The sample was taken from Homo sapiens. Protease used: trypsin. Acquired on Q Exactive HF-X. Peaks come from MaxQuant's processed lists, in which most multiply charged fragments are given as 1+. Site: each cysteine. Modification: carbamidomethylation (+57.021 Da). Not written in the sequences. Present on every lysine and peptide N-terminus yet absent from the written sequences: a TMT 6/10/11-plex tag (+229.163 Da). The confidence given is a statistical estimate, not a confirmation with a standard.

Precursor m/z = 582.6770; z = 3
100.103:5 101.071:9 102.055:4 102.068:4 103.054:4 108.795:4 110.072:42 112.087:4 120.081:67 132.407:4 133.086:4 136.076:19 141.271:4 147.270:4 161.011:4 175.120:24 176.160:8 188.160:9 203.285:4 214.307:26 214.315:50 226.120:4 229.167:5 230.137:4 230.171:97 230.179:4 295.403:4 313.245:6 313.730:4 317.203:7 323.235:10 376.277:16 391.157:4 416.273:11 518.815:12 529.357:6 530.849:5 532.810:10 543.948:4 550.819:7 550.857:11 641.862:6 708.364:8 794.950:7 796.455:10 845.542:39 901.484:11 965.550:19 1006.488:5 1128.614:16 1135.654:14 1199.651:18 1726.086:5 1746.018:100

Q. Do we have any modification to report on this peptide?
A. No, none.

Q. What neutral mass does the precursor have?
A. Multiplying (m/z − 1.00728) by 3 gives a neutral mass of 1745.009 Da.

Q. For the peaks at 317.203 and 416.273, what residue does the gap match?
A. The residue matching the gap of 99.070 is valine (V), residue mass 99.068.

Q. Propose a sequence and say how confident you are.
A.
* SVLQEDAEKLR (0.99)

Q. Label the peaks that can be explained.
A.
immonium Q	101.071
immonium E	102.055
immonium R-NH3	112.087
y1	175.120
cleaved tag	230.171
b1	317.203
y3++	323.235
b2	416.273
b3	529.357
y5	845.542
b6	901.484
y8-H2O	1199.651
precursor	1746.018

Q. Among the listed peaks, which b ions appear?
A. b1, b2, b3 and b6.

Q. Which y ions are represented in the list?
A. y1, y3 and y5.

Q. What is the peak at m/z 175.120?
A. Peak m/z 175.120 -> y1: the last residue (R), charge 1+.

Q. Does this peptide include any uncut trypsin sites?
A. Count: 1. Location: after K9.